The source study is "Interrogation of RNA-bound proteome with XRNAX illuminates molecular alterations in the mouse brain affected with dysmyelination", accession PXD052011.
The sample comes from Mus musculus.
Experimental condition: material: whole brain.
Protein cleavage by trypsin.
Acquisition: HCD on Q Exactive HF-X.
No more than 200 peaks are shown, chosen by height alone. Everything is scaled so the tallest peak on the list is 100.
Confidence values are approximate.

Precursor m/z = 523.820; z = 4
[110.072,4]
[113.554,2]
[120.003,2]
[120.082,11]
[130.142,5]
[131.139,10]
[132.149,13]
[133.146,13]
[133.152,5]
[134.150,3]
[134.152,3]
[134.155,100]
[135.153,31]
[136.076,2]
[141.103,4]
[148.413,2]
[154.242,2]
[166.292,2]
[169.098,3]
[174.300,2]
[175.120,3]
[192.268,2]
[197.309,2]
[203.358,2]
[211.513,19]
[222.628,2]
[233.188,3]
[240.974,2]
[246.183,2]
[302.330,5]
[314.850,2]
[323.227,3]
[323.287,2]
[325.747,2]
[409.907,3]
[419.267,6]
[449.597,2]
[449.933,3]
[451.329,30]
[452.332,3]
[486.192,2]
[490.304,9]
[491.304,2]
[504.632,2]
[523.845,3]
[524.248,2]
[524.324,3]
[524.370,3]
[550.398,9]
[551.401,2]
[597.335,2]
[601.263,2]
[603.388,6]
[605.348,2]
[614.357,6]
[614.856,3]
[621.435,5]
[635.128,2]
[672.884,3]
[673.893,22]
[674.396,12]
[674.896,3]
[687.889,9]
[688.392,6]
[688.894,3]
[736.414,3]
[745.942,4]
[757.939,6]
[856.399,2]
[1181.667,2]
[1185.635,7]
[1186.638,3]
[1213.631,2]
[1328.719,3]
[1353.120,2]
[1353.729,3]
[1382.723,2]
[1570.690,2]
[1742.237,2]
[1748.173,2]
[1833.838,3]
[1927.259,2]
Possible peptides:
1. (+304.21)-NALFHRPSFPAVK(+304.21): 0.99
Formula: C86[13C]14H156N22[15N]4O22 | Theoretical neutral mass: 2091.2239 Da | Explained intensity: 62% | Cleavages seen: 8 of 12 | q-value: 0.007 | Protein match: MKI67 FHA domain-interacting nucleolar phosphoprotein (Nifk, Q91VE6) | Position in protein: 137-149 | Taxon: Mus musculus
Annotation: 451.329 = y1; 550.398 = y2; 621.435 = y3; 419.267 = b1; 490.304 = b2; 603.388 = b3; 614.357 = b8 2+; 409.907 = b8 3+; 687.889 = b9 2+; 736.414 = b10 2+; 605.348 = b8-H2O 2+; 110.072 = imm(H); 120.082 = imm(F); 130.142 = reporter ion; 131.139 = reporter ion; 132.149 = reporter ion; 133.146 = reporter ion; 133.152 = reporter ion; 134.150 = reporter ion; 134.152 = reporter ion; 134.155 = reporter ion; 135.153 = reporter ion; 452.332 = y1 M+1; 491.304 = b2 M+1; 551.401 = y2 M+1; 614.856 = b8 2+ M+1; 688.392 = b9 2+ M+1; 688.894 = b9 2+ M+2